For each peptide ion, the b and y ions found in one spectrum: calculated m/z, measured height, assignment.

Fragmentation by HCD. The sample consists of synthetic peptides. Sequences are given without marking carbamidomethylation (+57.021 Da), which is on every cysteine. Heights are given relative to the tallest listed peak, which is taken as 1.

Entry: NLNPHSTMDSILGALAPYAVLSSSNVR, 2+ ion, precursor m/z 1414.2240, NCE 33
```text
1) 175.12 | 0.305 "y1"
2) 228.13 | 0.424 "b2"
3) 342.18 | 0.175 "b3"
4) 576.29 | 0.221 "b5"
5) 649.33 | 0.295 "y6"
6) 663.32 | 0.214 "b6"
7) 762.41 | 0.252 "y7"
8) 1010.44 | 0.275 "b9"
9) 1192.63 | 1.000 "y11"
10) 1210.55 | 0.224 "b11"
11) 1263.67 | 0.651 "y12"
12) 1376.75 | 0.406 "y13"
13) 1504.81 | 0.797 "y15"
14) 1617.90 | 0.220 "y16"
15) 1818.01 | 0.412 "y18"
```

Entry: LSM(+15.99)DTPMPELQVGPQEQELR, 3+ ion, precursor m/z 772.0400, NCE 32
```text
1) 175.12 | 0.932 "y1"
2) 201.12 | 0.400 "b2"
3) 288.20 | 1.000 "y2"
4) 417.25 | 0.213 "y3"
5) 450.23 | 0.315 "y7²⁺"
6) 463.19 | 0.081 "b4"
7) 478.74 | 0.043 "y8²⁺"
8) 545.30 | 0.295 "y4"
9) 564.23 | 0.246 "b5"
10) 648.85 | 0.068 "y11²⁺"
11) 661.29 | 0.097 "b6"
12) 674.35 | 0.440 "y5"
13) 761.90 | 0.077 "y13²⁺"
14) 792.33 | 0.180 "b7"
15) 802.41 | 0.209 "y6"
16) 827.42 | 0.070 "y14²⁺"
17) 899.46 | 0.327 "y7"
18) 956.48 | 0.790 "y8"
19) 983.98 | 0.011 "y17²⁺"
20) 1018.42 | 0.254 "b9"
21) 1055.55 | 0.291 "y9"
22) 1131.51 | 0.035 "b10"
23) 1183.61 | 0.162 "y10"
24) 1259.56 | 0.011 "b11"
25) 1296.69 | 0.010 "y11"
26) 1415.65 | 0.024 "b13"
27) 1522.79 | 0.018 "y13"
```

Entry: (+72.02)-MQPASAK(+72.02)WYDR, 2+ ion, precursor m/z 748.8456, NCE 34
```text
1) 175.12 | 1.000 "y1"
2) 204.07 | 0.408 "b1"
3) 290.15 | 0.109 "y2"
4) 332.13 | 0.223 "b2"
5) 453.21 | 0.129 "y3"
6) 583.29 | 0.077 "y9²⁺"
7) 639.29 | 0.323 "y4"
8) 839.40 | 0.176 "y5"
9) 910.44 | 0.149 "y6"
10) 997.47 | 0.530 "y7"
11) 1068.51 | 0.182 "y8"
12) 1165.56 | 0.566 "y9"
```

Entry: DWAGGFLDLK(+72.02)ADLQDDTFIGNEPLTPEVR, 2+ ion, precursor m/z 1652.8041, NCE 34
```text
1) 175.12 | 0.843 "y1"
2) 274.19 | 0.665 "y2"
3) 500.28 | 0.603 "y4"
4) 811.47 | 1.000 "y7"
5) 1111.57 | 0.669 "y10"
```

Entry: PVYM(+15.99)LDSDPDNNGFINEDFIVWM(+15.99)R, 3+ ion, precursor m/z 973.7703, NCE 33
```text
1) 175.12 | 0.862 "y1"
2) 197.13 | 0.363 "b2"
3) 322.15 | 0.198 "y2"
4) 360.19 | 0.234 "b3"
5) 507.23 | 0.390 "b4"
6) 508.23 | 0.604 "y3"
7) 607.30 | 0.367 "y4"
8) 620.31 | 0.212 "b5"
9) 720.39 | 0.194 "y5"
10) 735.34 | 0.288 "b6"
11) 867.45 | 0.242 "y6"
12) 937.40 | 1.000 "b8"
13) 982.48 | 0.220 "y7"
14) 1149.48 | 0.175 "b10"
15) 1225.57 | 0.634 "y9"
16) 1338.65 | 0.366 "y10"
```

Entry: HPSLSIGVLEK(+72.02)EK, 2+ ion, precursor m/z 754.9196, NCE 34
```text
1) 147.11 | 0.267 "y1"
2) 235.12 | 1.000 "b2"
3) 276.16 | 0.060 "y2"
4) 476.27 | 0.322 "y3"
5) 605.31 | 0.096 "y4"
6) 686.39 | 0.070 "y12²⁺"
7) 692.37 | 0.058 "b7"
8) 718.40 | 0.142 "y5"
9) 874.49 | 0.245 "y7"
10) 987.57 | 0.102 "y8"
11) 1074.60 | 0.162 "y9"
12) 1187.69 | 0.134 "y10"
13) 1274.72 | 0.192 "y11"
14) 1371.77 | 0.149 "y12"
```

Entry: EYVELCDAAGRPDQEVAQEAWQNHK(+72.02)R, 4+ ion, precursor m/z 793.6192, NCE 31
```text
1) 175.12 | 0.079 "y1"
2) 256.65 | 0.003 "y3²⁺"
3) 293.11 | 0.095 "b2"
4) 313.67 | 0.004 "y4²⁺"
5) 375.24 | 0.031 "y2"
6) 377.70 | 0.004 "y5²⁺"
7) 392.18 | 0.022 "b3"
8) 447.22 | 0.007 "y10³⁺"
9) 470.74 | 0.017 "y6²⁺"
10) 480.24 | 0.012 "y11³⁺"
11) 506.26 | 0.033 "y7²⁺"
12) 512.29 | 0.020 "y3"
13) 521.22 | 0.006 "b4"
14) 626.34 | 0.063 "y4"
15) 634.31 | 0.002 "b5"
16) 634.81 | 0.028 "y9²⁺"
17) 636.64 | 0.011 "y15³⁺"
18) 670.33 | 0.022 "y10²⁺"
19) 681.31 | 0.007 "b12²⁺"
20) 707.68 | 0.030 "y17³⁺"
21) 731.36 | 0.019 "y18³⁺"
22) 738.82 | 0.003 "b13²⁺"
23) 754.40 | 0.038 "y5"
24) 755.04 | 0.052 "y19³⁺"
25) 784.38 | 0.039 "y12²⁺"
26) 793.38 | 1.000 "y20³⁺"
27) 848.41 | 0.006 "y13²⁺"
28) 884.42 | 0.002 "y22³⁺"
29) 940.47 | 0.070 "y6"
30) 954.45 | 0.012 "y15²⁺"
31) 1011.51 | 0.065 "y7"
32) 1032.50 | 0.004 "y16²⁺"
33) 1061.01 | 0.006 "y17²⁺"
34) 1096.53 | 0.004 "y18²⁺"
35) 1108.46 | 0.001 "b10"
36) 1132.05 | 0.023 "y19²⁺"
37) 1140.55 | 0.023 "y8"
38) 1189.57 | 0.026 "y20²⁺"
39) 1268.61 | 0.035 "y9"
40) 1339.65 | 0.022 "y10"
41) 1438.72 | 0.004 "y11"
42) 1499.18 | 0.006 "b25²⁺"
43) 1903.85 | 0.002 "b17"
```

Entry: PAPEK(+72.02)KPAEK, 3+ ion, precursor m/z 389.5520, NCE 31
```text
1) 147.11 | 0.504 "y1"
2) 169.10 | 0.453 "b2"
3) 222.63 | 0.056 "y4²⁺"
4) 266.15 | 0.010 "b3"
5) 276.16 | 0.131 "y2"
6) 286.67 | 0.020 "y5²⁺"
7) 386.73 | 0.116 "y6²⁺"
8) 395.19 | 0.091 "b4"
9) 410.73 | 0.010 "b7²⁺"
10) 444.25 | 0.400 "y4"
11) 446.25 | 0.025 "b8²⁺"
12) 499.78 | 1.000 "y8²⁺"
13) 510.77 | 0.028 "b9²⁺"
14) 535.30 | 0.207 "y9²⁺"
15) 572.34 | 0.076 "y5"
16) 595.31 | 0.099 "b5"
17) 723.40 | 0.031 "b6"
18) 772.46 | 0.072 "y6"
19) 901.50 | 0.072 "y7"
```

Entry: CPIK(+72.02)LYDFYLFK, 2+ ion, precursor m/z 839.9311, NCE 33
```text
1) 147.11 | 0.665 "y1"
2) 294.18 | 1.000 "y2"
3) 407.27 | 0.408 "y3"
4) 570.33 | 0.386 "y4"
5) 717.40 | 0.452 "y5"
6) 759.92 | 0.110 "y11²⁺"
7) 832.42 | 0.465 "y6"
8) 995.49 | 0.684 "y7"
9) 1108.57 | 0.848 "y8"
10) 1308.69 | 0.689 "y9"
11) 1421.77 | 0.132 "y10"
```

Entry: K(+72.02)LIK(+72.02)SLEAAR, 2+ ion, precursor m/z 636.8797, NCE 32
```text
1) 175.12 | 0.323 "y1"
2) 246.16 | 0.084 "y2"
3) 280.16 | 0.007 "y5²⁺"
4) 314.21 | 0.722 "b2"
5) 317.19 | 0.191 "y3"
6) 423.74 | 0.044 "y7²⁺"
7) 427.29 | 0.404 "b3"
8) 446.24 | 0.153 "y4"
9) 480.28 | 0.147 "y8²⁺"
10) 536.82 | 0.006 "y9²⁺"
11) 559.32 | 0.172 "y5"
12) 627.41 | 0.059 "b4"
13) 646.35 | 0.771 "y6"
14) 827.52 | 0.004 "b6"
15) 846.47 | 0.808 "y7"
16) 956.57 | 0.008 "b7"
17) 959.55 | 1.000 "y8"
18) 1027.60 | 0.002 "b8"
19) 1072.64 | 0.201 "y9"
20) 1098.64 | 0.005 "b9"
```

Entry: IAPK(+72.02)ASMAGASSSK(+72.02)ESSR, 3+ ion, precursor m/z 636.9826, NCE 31
```text
1) 175.12 | 0.507 "y1"
2) 185.13 | 0.599 "b2"
3) 262.15 | 0.225 "y2"
4) 282.18 | 0.004 "b3"
5) 339.67 | 0.078 "y5²⁺"
6) 349.18 | 0.312 "y3"
7) 383.19 | 0.221 "y6²⁺"
8) 386.21 | 0.094 "b7²⁺"
9) 421.73 | 0.451 "b8²⁺"
10) 426.71 | 0.036 "y7²⁺"
11) 450.24 | 0.110 "b9²⁺"
12) 470.22 | 0.079 "y8²⁺"
13) 478.23 | 0.959 "y4"
14) 482.30 | 0.101 "b4"
15) 505.74 | 0.035 "y9²⁺"
16) 534.25 | 0.043 "y10²⁺"
17) 553.33 | 0.091 "b5"
18) 569.77 | 0.006 "y11²⁺"
19) 640.37 | 0.316 "b6"
20) 678.34 | 0.625 "y5"
21) 714.33 | 0.025 "y14²⁺"
22) 765.37 | 1.000 "y6"
23) 771.41 | 0.291 "b7"
24) 842.44 | 0.137 "b8"
25) 852.41 | 0.983 "y7"
26) 862.91 | 0.114 "y16²⁺"
27) 867.91 | 0.010 "b17²⁺"
28) 899.47 | 0.266 "b9"
29) 939.44 | 0.954 "y8"
30) 970.50 | 0.041 "b10"
31) 1010.47 | 0.156 "y9"
32) 1057.53 | 0.004 "b11"
33) 1067.50 | 0.385 "y10"
34) 1138.53 | 0.191 "y11"
35) 1231.60 | 0.006 "b13"
36) 1269.57 | 0.030 "y12"
37) 1356.61 | 0.046 "y13"
38) 1427.64 | 0.051 "y14"
```